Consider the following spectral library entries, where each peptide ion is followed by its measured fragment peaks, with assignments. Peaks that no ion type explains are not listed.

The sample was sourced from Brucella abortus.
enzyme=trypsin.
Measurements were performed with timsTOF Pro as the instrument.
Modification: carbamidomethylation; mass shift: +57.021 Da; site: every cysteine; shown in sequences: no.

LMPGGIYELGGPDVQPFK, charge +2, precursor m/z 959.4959
325.189 = 60 [internal VQP]
391.235 = 80 [y(3)]
456.223 = 18 [b(5)]
519.296 = 11 [y(4)]
569.312 = 94 [b(6)]
732.373 = 33 [b(7)]
830.443 = 33 [y(7)]
861.419 = 11 [b(8)]
887.457 = 60 [y(8)]
944.482 = 89 [y(9)]
950.489 = 14 [prec-H2O++]
974.503 = 31 [b(9)]
1186.616 = 24 [y(11)]
1349.656 = 16 [y(12)]
1673.853 = 999 [y(16)]
Reliability: very high